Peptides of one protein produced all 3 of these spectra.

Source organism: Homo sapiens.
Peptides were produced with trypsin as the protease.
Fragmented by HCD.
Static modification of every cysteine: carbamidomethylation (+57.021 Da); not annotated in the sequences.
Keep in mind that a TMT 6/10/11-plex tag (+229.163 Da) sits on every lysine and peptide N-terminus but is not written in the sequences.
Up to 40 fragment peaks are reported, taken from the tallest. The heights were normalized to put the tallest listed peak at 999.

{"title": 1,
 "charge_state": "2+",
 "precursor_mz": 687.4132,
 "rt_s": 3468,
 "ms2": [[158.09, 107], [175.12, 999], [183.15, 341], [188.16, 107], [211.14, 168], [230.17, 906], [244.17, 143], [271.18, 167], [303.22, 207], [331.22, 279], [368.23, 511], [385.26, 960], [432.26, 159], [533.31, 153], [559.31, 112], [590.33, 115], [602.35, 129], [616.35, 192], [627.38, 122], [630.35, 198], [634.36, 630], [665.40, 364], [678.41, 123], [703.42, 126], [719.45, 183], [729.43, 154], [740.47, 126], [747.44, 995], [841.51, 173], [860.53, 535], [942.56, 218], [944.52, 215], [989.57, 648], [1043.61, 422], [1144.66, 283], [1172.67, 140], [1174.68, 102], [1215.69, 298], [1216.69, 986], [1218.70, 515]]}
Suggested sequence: TTTTLIEPIR
Reliability: near certain, 99%
Close rivals: none in contention
What each peak is: 175.12 -> y(1), 385.26 -> y(3), 627.38 -> y(5), 740.47 -> y(6), 841.51 -> y(7), 942.56 -> y(8), 1043.61 -> y(9), 331.22 -> b(1), 432.26 -> b(2), 533.31 -> b(3), 634.36 -> b(4), 747.44 -> b(5), 860.53 -> b(6), 989.57 -> b(7), 158.09 -> y(1)-NH3, 271.18 -> y(2)-NH3, 368.23 -> y(3)-NH3, 616.35 -> b(4)-H2O, 729.43 -> b(5)-H2O, 303.22 -> a(1), 719.45 -> a(5), 678.41 -> precursor-H2O 2+, 183.15 -> internal PI-CO, 211.14 -> internal PI, 230.17 -> tag ion

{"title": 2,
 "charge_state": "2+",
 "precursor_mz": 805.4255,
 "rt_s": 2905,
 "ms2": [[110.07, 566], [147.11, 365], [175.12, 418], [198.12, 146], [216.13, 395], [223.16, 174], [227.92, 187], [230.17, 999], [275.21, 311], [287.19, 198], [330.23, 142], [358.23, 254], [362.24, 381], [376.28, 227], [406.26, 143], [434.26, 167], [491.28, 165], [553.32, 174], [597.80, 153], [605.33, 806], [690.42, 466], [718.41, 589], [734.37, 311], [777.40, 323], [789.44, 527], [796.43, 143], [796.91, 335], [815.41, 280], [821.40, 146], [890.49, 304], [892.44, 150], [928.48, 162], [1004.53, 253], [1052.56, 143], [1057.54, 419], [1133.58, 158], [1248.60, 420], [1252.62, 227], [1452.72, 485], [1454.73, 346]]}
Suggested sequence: QAEEQIEHLQR
Reliability: near certain, 99%
Close rivals: none in contention
What each peak is: 175.12 -> y(1), 553.32 -> y(4), 1052.56 -> y(8), 1252.62 -> y(10), 358.23 -> b(1), 815.41 -> b(5), 1057.54 -> b(7), 597.80 -> b(8) 2+, 330.23 -> a(1), 796.43 -> precursor-H2O 2+, 796.91 -> precursor-NH3 2+, 110.07 -> imm H, 230.17 -> tag ion

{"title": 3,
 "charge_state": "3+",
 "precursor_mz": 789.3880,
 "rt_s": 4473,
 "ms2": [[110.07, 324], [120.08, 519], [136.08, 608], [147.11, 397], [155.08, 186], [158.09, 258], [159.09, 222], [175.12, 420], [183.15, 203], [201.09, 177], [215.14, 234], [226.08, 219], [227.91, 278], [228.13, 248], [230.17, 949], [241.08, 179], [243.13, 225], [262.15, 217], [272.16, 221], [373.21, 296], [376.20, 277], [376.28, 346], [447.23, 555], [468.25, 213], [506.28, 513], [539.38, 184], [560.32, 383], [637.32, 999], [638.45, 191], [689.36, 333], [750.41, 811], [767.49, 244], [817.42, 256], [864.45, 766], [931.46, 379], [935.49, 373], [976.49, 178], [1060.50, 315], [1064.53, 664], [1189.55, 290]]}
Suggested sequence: FEMLNAELEENQELANSR
Reliability: near certain, 99%
Close rivals: none in contention
What each peak is: 175.12 -> y(1), 262.15 -> y(2), 376.20 -> y(3), 447.23 -> y(4), 560.32 -> y(5), 689.36 -> y(6), 817.42 -> y(7), 931.46 -> y(8), 1060.50 -> y(9), 1189.55 -> y(10), 506.28 -> b(2), 637.32 -> b(3), 750.41 -> b(4), 864.45 -> b(5), 935.49 -> b(6), 1064.53 -> b(7), 158.09 -> y(1)-NH3, 201.09 -> internal AE, 215.14 -> internal EL-CO, 228.13 -> internal LN, 243.13 -> internal EL, 120.08 -> imm F, 230.17 -> tag ion

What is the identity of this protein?
E3 ubiquitin-protein ligase BRE1B (RNF40, O75150).

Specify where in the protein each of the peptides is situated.
TTTTLIEPIR (28-37), FEMLNAELEENQELANSR (332-349), QAEEQIEHLQR (732-742).

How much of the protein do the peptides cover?
39/1001 residues (4%).